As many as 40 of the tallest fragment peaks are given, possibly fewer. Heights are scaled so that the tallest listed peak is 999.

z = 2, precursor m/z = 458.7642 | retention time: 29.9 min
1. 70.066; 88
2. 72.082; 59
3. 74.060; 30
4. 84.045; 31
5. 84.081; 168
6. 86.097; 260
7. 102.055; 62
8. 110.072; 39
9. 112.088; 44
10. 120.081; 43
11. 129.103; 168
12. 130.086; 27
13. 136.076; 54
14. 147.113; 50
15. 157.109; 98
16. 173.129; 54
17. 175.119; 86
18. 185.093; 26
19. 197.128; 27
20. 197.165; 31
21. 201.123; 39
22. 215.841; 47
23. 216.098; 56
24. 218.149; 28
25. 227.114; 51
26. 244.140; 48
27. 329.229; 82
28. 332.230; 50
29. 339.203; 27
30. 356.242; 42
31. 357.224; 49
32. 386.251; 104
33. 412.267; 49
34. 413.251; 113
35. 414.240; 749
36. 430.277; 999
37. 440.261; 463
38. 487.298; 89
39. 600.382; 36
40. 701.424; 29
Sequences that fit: {"TNTIAAVAR": "90%"}
Calculated mass: 915.5138 Da; Cleavages seen: 4 of 8; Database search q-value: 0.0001; Source protein: asparagine--tRNA ligase (ASNRS, D7G2B1); Protein positions: 169-177; Organism: Ectocarpus siliculosus; Order not fixed by the main ion series: T1-N2, A5-A8
Peak assignments: {"72.082": "imm V", "74.060": "a1", "86.097": "imm L/I", "112.088": "imm R-NH3", "157.109": "y1-H2O", "175.119": "y1", "216.098": "b2", "487.298": "y5", "600.382": "y6", "701.424": "y7"}

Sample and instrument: The biological source of the sample is Ectocarpus siliculosus. Experimental condition: strain: Ec32; material: histones from isolated nuclei; extract: acid-extracted histones, SDS-PAGE gel band, protease digest. Proteins were subjected to digestion with trypsin. The peptide ions were fragmented by HCD; the mass spectrometer was Q Exactive HF-X.